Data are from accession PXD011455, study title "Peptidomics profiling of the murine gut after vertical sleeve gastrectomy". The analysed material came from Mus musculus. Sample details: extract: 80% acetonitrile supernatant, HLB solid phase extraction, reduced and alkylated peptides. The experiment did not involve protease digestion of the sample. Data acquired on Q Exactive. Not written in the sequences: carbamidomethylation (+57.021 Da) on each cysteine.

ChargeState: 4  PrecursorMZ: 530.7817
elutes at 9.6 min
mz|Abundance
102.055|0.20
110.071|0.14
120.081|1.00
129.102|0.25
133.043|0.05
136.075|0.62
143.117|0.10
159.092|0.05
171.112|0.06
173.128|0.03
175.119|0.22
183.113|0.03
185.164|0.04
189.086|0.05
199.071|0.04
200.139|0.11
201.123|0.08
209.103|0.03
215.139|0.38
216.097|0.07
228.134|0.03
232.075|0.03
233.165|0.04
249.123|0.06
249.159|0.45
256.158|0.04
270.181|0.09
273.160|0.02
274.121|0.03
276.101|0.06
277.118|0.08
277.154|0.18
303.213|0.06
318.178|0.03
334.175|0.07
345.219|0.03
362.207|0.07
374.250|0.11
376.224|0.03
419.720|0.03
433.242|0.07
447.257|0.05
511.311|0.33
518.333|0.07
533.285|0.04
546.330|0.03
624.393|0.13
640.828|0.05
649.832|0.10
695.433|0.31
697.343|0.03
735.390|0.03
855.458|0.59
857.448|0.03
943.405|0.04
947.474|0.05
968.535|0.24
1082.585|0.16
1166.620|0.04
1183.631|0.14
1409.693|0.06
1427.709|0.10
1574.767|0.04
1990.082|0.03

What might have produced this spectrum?
YLVGLFEDTNLCAIHAKR (confident, 99%)

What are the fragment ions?
y1+ 175.119, y2+ 303.213, y3+ 374.250, y4+ 511.311, y4++ 256.158, y5+ 624.393, y6+ 695.433, y7+ 855.458, y8+ 968.535, y9+ 1082.585, y10+ 1183.631, y11++ 649.832, y12+ 1427.709, y13+ 1574.767, b2+ 277.154, b3+ 376.224, b4+ 433.242, b5+ 546.330, y7-NH3++ 419.720, y9-NH3++ 533.285, y10-NH3+ 1166.620, y11-H2O++ 640.828, y12-H2O+ 1409.693, a2+ 249.159, a5+ 518.333, int GL-CO 143.117, int GL 171.112, int AK 200.139, int HA 209.103, int TN 216.097, int NL 228.134, int CA 232.075, int FE-CO 249.123, int LVG 270.181, int LC 274.121, int FE 277.118, int GLF 318.178, immonium E 102.055, immonium H 110.071, immonium F 120.081, immonium C(cam) 133.043, immonium Y 136.075